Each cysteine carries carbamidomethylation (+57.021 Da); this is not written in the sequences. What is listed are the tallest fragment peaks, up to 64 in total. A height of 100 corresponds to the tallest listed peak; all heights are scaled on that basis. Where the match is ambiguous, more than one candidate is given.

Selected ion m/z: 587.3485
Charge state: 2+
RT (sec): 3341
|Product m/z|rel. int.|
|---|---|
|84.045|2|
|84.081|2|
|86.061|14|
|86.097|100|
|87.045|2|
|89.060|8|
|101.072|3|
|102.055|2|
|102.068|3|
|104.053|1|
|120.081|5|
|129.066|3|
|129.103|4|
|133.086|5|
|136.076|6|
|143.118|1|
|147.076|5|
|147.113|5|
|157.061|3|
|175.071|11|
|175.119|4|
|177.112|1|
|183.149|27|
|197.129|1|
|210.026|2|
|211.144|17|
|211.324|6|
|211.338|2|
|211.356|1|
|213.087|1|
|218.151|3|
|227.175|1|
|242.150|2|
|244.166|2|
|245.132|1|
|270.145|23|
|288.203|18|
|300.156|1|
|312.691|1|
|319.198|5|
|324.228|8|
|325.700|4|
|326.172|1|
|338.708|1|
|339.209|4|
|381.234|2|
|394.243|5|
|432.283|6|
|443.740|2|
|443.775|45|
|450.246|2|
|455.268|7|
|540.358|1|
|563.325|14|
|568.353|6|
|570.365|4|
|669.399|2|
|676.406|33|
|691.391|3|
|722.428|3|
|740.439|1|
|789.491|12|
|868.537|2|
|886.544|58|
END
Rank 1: SSLPILMLTAK (very high)
Mods: none
Formula: C53H96N12O15S
Theoretical neutral mass: 1172.6839 Da
Mass error: -1.2 ppm
Intensity explained: 76%
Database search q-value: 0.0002
Neutral mass: 1172.682 Da
Matched peaks:
84.081: imm(K-NH3)
86.097: imm(L/I)
104.053: imm(M)
129.103: y1-H2O
147.076: a2
147.113: y1
157.061: b2-H2O
175.071: b2
183.149: int(LP-CO)
211.144: int(LP)
218.151: y2
227.175: int(IL)
245.132: int(LM)
270.145: b3-H2O
319.198: y3
324.228: int(LPI)
338.708: y6++
432.283: y4
443.775: y8++
455.268: int(PILM)
563.325: y5
568.353: int(PILML)
669.399: int(PILMLT)
676.406: y6
789.491: y7
868.537: y8-H2O
886.544: y8

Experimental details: The sample derives from Synechocystis sp. PCC 6803 substr. GT-I. Digestion protease: trypsin. Fragmentation was carried out by HCD, with Q Exactive HF as the instrument.